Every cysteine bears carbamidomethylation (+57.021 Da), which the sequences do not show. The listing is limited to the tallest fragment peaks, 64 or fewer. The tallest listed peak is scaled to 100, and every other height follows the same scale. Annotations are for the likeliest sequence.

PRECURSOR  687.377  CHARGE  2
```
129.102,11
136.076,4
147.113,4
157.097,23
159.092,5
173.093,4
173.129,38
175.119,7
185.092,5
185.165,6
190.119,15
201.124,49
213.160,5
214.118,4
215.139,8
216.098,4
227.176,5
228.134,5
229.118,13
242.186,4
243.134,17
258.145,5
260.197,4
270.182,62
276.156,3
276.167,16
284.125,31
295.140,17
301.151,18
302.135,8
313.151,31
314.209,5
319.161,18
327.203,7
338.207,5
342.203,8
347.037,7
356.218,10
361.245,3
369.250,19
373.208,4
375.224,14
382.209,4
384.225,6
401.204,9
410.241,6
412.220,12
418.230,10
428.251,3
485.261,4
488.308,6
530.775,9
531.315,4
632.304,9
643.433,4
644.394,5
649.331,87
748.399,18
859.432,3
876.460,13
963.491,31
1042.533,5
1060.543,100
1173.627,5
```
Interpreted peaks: {"1060.543": "y9", "649.331": "y5", "201.124": "b2", "173.129": "a2", "313.151": "int(PSQ)", "963.491": "y8", "157.097": "int(PS-CO)", "748.399": "y6", "295.140": "int(PSQ-H2O)", "276.167": "y2", "876.460": "y7", "412.220": "int(PSQV)", "530.775": "y9++", "632.304": "y5-NH3", "175.119": "y1", "228.134": "int(QV)", "227.176": "int(LL)", "314.209": "b3", "1173.627": "y10", "185.092": "int(PS)", "1042.533": "y9-H2O", "216.098": "int(SQ)", "859.432": "y7-NH3"}
Possible peptides: {"SLLPSQVPFETR": "very strong"}
Modified residues: none | Formula: C62H100N16O19 | From protein: Phosphatidylinositol-3,5-bisphosphate 3-phosphatase MTMR3 (MTMR3, Q13615) | Species: Homo sapiens

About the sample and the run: Taxon: Homo sapiens. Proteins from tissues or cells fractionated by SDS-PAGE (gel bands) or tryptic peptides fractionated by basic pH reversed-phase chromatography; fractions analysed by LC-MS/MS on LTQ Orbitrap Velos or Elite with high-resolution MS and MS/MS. Recorded for this sample: clinical group: histologically normal; time: adult; material: monocytes; extract: basic reversed-phase peptide fractionation; method: basic reversed-phase fractionation, LTQ Orbitrap Elite; fraction: 22. Fragmentation was carried out by HCD.